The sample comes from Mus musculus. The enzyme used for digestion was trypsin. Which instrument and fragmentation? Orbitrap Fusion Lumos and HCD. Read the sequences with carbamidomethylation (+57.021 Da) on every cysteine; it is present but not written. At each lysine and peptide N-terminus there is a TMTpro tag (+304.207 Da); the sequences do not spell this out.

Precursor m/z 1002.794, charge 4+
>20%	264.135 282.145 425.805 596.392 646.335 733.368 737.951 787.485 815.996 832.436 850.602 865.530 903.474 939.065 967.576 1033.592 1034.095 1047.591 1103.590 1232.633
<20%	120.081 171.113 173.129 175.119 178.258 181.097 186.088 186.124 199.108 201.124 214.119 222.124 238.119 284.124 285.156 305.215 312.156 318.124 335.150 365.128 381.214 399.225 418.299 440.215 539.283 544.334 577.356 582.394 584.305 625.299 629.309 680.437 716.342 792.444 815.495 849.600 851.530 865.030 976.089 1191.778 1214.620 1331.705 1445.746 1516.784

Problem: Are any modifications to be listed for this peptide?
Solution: No reportable modification.

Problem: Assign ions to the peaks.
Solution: 175.119 -> y1 | 335.150 -> y2 | 646.335 -> y5 | 733.368 -> y6 | 832.436 -> y7 | 903.474 -> y8 | 1103.590 -> y10 | 1232.633 -> y11 | 1331.705 -> y12 | 1445.746 -> y13 | 1516.784 -> y14 | 418.299 -> b1 | 850.602 -> b2 | 425.805 -> b2++ | 1191.778 -> b5 | 596.392 -> b5++ | 680.437 -> b7++ | 737.951 -> b8++ | 787.485 -> b9++ | 815.996 -> b10++ | 865.530 -> b11++ | 939.065 -> b12++ | 967.576 -> b13++ | 1047.591 -> b14++ | 318.124 -> y2-NH3 | 629.309 -> y5-NH3 | 716.342 -> y6-NH3 | 1214.620 -> y11-H2O | 171.113 -> int. VA | 173.129 -> int. TV-CO | 181.097 -> int. PT-H2O | 186.088 -> int. AN | 186.124 -> int. NV-CO | 199.108 -> int. PT | 201.124 -> int. TV | 214.119 -> int. NV | 284.124 -> int. PAD | 285.156 -> int. VAN | 365.128 -> int. FGC | 399.225 -> int. PTTV | 440.215 -> int. PADVG | 539.283 -> int. PADVGV | 584.305 -> int. PTTVAN | 625.299 -> int. PPFPAD | 120.081 -> imm(F) | 305.215 -> cleaved tag

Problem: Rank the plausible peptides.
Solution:
* LKPPFPADVGVFGCPTTVANVETVAVSPTICR - secure

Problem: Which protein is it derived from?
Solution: NADH dehydrogenase [ubiquinone] flavoprotein 1, mitochondrial (Ndufv1, Q91YT0), residues 225 to 256.